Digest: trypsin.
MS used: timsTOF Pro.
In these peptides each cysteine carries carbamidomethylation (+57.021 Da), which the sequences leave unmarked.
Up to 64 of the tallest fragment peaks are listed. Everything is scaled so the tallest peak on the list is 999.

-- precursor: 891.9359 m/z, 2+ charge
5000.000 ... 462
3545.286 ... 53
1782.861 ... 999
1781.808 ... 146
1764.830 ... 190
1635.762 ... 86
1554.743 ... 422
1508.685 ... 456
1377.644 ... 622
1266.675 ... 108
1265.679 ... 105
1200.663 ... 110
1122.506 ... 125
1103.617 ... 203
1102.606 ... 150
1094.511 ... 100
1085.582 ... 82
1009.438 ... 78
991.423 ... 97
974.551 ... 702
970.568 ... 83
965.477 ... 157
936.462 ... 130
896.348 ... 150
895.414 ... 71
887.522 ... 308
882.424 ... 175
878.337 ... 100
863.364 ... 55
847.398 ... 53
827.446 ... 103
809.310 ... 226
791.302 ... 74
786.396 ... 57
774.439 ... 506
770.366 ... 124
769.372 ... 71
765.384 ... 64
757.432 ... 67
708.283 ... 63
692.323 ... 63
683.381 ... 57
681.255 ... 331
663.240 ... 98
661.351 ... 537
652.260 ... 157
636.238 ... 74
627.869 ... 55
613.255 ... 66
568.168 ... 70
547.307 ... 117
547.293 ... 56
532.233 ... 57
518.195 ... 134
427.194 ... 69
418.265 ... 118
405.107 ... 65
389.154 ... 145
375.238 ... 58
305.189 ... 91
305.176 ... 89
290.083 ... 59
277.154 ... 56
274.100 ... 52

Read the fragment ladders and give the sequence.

From precursor m/z 891.9359 and charge 2+, the neutral mass comes to 1781.857 Da.

Series: y; read from: C-terminus; start: water plus a proton (19.018):
y? 305.176: +286.158 = an unassigned stretch
y? 418.265: +113.089 = L/I
y? 547.307: +129.042 = E
y? 661.351: +114.044 = N
y? 774.439: +113.088 = L/I
y? 887.522: +113.083 = L/I
y? 974.551: +87.029 = S
y? 1102.606: +128.055 = Q
y? 1265.679: +163.073 = Y
y? 1554.743: +289.064 = possibly C(+57.02) + E (order not shown)
Delta mass, final y ion to intact peptide (MH+): 228.12 = possibly D + L/I, or E + V (order not shown)

Stepping through the b ions from the N-terminus, beginning from a proton (1.007):
b? 389.154: +388.147 = an unassigned stretch
b? 518.195: +129.041 = E
b? 681.255: +163.060 = Y
b? 809.310: +128.055 = Q
b? 896.348: +87.038 = S
b? 1009.438: +113.090 = L/I
b? 1122.506: +113.068 = L/I

b 389.154 plus y 1554.743 differs from the neutral mass plus two protons by 160.03 = C(+57.02)

These steps get as far as <228.12>CEYQSLLNEL<286.158>, leaving the gaps open. Mass does not tell L from I, so L stands for either.

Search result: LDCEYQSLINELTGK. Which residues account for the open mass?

228.12 Da is LD, whose residues add up to 228.111.
286.158 Da is TGK, whose residues add up to 286.164.
Total: 1781.851 Da calculated, 1781.857 Da from the precursor.

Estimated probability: 0.99
Annotated peaks: 290.083 (int(CE)), 305.176 (y3), 389.154 (b3), 405.107 (int(DCE)), 418.265 (y4), 518.195 (b4), 547.307 (y5), 568.168 (int(DCEY)), 661.351 (y6), 663.240 (b5-H2O), 681.255 (b5), 769.372 (y13-NH3++), 774.439 (y7), 791.302 (b6-H2O), 809.310 (b6), 878.337 (b7-H2O), 887.522 (y8), 896.348 (b7), 974.551 (y9), 991.423 (b8-H2O), 1009.438 (b8), 1085.582 (y10-NH3), 1102.606 (y10), 1103.617 (y10 M+1), 1122.506 (b9), 1265.679 (y11), 1266.675 (y11 M+1), 1554.743 (y13), 1782.861 (parent)
Likely also present: YIMPWEAEFIDSQR/2 at m/z 892.92, with 277.154 (b2), 765.384 (y6), 1094.511 (y9), 1377.644 (y11), 1508.685 (y12)